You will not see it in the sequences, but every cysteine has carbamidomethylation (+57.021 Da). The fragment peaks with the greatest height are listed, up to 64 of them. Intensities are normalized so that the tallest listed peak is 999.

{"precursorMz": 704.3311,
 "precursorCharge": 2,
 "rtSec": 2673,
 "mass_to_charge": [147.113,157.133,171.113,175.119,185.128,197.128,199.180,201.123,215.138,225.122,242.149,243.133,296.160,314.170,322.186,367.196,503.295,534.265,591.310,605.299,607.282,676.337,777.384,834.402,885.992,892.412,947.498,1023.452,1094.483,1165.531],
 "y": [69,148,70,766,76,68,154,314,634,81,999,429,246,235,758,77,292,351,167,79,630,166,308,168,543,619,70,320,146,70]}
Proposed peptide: ELAAMDTAAPDFR
Confidence: high
Monoisotopic mass: 1406.6500 Da | Mass error: -1.7 ppm | Matched intensity: 61% | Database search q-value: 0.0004 | Neutral mass: 1406.648 Da | Order taken from the database: E1-L2, P10-D11
Fragment matches: y1 at 175.119 | y2 at 322.186 | a2 at 215.138 | y8 at 892.412 | b2 at 243.133 | y4 at 534.265 | y9 at 1023.452 | y7 at 777.384 | b3-18 at 296.160 | b3 at 314.170 | y6 at 676.337 | LA-28 internal at 157.133 | y10 at 1094.483 | b2-18 at 225.122 | y5 at 605.299 | b4-18 at 367.196 | LA internal at 185.128 | y11 at 1165.531

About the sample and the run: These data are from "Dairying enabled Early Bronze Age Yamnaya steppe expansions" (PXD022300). Sample conditions: organism: Homo sapiens; material: dental calculus (ancient). The proteins underwent trypsin digestion. The mass spectrometer used for acquisition was Q Exactive HF.